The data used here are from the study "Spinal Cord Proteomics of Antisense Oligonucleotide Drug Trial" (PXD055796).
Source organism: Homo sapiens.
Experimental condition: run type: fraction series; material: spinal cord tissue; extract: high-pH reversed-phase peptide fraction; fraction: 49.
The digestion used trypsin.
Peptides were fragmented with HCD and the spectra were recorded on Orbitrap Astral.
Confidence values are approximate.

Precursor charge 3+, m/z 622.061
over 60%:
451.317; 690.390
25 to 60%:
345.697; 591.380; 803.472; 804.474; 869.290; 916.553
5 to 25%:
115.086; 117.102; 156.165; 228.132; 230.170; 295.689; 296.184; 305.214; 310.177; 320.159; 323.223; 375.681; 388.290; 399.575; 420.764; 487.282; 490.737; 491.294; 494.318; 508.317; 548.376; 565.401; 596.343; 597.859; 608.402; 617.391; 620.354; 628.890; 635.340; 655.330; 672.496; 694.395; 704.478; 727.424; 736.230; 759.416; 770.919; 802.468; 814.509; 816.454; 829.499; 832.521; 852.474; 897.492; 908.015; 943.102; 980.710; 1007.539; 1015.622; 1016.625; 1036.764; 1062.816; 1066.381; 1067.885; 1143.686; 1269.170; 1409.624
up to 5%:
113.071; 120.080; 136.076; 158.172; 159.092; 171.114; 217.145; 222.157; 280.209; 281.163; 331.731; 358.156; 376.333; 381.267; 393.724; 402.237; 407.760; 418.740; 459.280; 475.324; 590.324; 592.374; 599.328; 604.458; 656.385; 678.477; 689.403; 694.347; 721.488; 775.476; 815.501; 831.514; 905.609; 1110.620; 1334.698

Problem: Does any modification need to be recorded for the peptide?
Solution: Yes, the peptide bears a TMTpro tag on the N-terminus, citrullination on R9 and a TMTpro tag on K10.

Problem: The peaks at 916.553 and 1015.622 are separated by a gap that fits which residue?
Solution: Observed difference: 99.069. Matching residue: valine (V). Residue mass: 99.068.

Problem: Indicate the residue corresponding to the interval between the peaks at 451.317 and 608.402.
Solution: The gap amounts to 157.085; the matching residue is arginine (R) with citrullination at residue mass 157.085.

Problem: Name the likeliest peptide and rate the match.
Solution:
1. [TMTpro]-WQALLVQIR[Deamidated]K[TMTpro] [90%]

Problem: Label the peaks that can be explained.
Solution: 690.390 b3, 451.317 y1, 803.472 b4, 591.380 y2-NH3, 916.553 b5, 1016.625 b6 isotope, 1015.622 b6, 1143.686 b7, 832.521 y4-NH3, 491.294 b1, 305.214 tag ion, 608.402 y2, 775.476 a4, 159.092 Imm-W, 721.488 y3

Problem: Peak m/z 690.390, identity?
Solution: Ion b3 is the peak at m/z 690.390: the first 3 residues (WQA), charge 1+.

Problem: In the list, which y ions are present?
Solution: y1, y2 and y3.